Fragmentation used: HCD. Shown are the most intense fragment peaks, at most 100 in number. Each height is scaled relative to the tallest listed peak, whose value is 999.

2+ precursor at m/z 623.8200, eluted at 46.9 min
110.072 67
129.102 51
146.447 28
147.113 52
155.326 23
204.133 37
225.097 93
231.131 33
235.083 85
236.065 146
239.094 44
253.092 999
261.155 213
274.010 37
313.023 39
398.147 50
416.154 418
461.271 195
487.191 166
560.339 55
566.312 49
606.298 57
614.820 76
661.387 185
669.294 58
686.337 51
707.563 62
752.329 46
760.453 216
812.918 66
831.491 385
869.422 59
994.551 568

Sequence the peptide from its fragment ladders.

Converting the precursor at m/z 623.8200 (2+) to neutral mass gives 1245.625 Da.

We read the y series from the C-terminus, starting from water plus a proton (19.018):
y1 147.113: +128.095 = K
y2 204.133: +57.020 = G
y3 261.155: +57.022 = G
y5 461.271: +200.116 = a gap consistent with L/I + S, or T + V
y6 560.339: +99.068 = V
y7 661.387: +101.048 = T
y8 760.453: +99.066 = V
y9 831.491: +71.038 = A
y10 994.551: +163.060 = Y
The whole peptide (MH+) lies 252.08 above the last y ion, matching a gap consistent with D + H

For the b series, read from the N-terminus and start from a proton (1.007):
b2 253.092: +252.085 = a gap consistent with D + H
b3 416.154: +163.062 = Y
b4 487.191: +71.037 = A

Putting the steps together: {252.085}YAVTV{200.116}GGK. This is not a full sequence.

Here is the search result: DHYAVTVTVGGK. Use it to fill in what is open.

- DH: calculated 252.086, observed 252.085
- TV: calculated 200.116, observed 200.116
Calculated mass 1245.635 Da; observed 1245.625 Da.

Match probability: 90%
Assignments: imm. H = 110.072; y1-H2O = 129.102; y1 = 147.113; y2 = 204.133; a2 = 225.097; b2-H2O = 235.083; b2 = 253.092; y3 = 261.155; b3-H2O = 398.147; b3 = 416.154; y5 = 461.271; b4 = 487.191; y6 = 560.339; y11²⁺ = 566.312; precursor-H2O²⁺ = 614.820; y7 = 661.387; b6-H2O = 669.294; y8 = 760.453; y9 = 831.491; y10 = 994.551